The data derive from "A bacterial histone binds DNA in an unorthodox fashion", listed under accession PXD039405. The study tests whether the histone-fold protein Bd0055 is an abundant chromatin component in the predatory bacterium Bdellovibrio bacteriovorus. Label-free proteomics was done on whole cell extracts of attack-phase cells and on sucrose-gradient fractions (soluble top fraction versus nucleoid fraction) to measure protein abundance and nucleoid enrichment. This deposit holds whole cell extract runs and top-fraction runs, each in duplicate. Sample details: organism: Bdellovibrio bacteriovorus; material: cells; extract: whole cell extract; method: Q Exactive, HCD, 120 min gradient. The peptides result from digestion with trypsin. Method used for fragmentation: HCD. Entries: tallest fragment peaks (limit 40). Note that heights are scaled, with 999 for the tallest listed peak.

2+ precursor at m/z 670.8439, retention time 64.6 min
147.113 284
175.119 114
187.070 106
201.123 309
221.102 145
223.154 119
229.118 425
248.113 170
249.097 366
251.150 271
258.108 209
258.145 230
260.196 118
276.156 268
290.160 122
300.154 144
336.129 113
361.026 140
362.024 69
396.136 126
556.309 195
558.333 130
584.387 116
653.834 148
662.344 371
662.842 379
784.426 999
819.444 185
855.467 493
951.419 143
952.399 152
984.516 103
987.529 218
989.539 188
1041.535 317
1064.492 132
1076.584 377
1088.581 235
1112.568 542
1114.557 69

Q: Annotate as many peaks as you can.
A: 175.119 [y1], 558.333 [y5], 784.426 [y7], 855.467 [y8], 984.516 [y9], 1041.535 [y10], 1112.568 [y11], 229.118 [b2], 300.154 [b3], 201.123 [a2], 258.108 [internal EAG]

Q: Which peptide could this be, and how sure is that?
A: VEAGEAPEQALAR
Match confidence: 0.99

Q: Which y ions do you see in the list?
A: y1, y5, y7, y8, y9, y10 and y11.

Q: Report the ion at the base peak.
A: m/z 784.426 is assigned as y7, that is, the last 7 residues (PEQALAR), charge 1+.

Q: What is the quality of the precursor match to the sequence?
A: The theoretical value, m/z 670.8439, yields a relative error of 0.0 ppm.